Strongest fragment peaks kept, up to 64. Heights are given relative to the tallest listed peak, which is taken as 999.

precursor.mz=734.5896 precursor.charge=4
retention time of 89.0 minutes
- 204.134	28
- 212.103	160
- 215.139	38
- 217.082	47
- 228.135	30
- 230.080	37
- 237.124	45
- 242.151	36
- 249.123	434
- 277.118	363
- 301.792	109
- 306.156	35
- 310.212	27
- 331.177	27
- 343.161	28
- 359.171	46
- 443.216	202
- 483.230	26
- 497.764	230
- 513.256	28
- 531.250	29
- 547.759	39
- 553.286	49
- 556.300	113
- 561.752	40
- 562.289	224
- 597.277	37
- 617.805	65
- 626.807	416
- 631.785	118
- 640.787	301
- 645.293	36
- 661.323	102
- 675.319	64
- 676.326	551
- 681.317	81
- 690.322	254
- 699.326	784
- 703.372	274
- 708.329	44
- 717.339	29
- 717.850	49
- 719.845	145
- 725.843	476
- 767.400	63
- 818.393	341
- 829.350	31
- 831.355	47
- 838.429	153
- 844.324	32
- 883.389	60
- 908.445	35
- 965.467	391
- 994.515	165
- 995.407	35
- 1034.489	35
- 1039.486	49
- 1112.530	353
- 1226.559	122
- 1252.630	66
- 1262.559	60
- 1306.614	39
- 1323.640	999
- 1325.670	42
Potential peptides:
1) FEINDASKEWTYQPNFFDFIHMR (prob. 90%)
Molecular formula: C137H187N33O38S; Calculated monoisotopic mass: 2934.3435 Da; Protein match: S-adenosyl-L-methionine-dependent methyltransferase (SMACR_06301, A0A8S8Z9E5); Location: 192-214; Species: Sordaria macrospora; Order taken from the database: F1-E2, I3-A6, S7-E9, W10-Q13, M22-R23
What each peak is:
- 212.103: int. PN
- 228.135: int. IN
- 249.123: a2
- 277.118: b2
- 306.156: y2
- 343.161: int. IND
- 359.171: int. PNF
- 443.216: y3
- 483.230: y7++
- 531.250: int. SKEW
- 547.759: y8-H2O++
- 556.300: y4
- 690.322: b6
- 703.372: y5
- 717.339: y11-H2O++
- 818.393: y6
- 965.467: y7
- 1034.489: b9
- 1112.530: y8
- 1226.559: y9
- 1306.614: y10-NH3
- 1323.640: y10

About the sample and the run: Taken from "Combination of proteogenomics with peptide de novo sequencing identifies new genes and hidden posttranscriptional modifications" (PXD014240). Sample: Sordaria macrospora. For digestion, trypsin was used.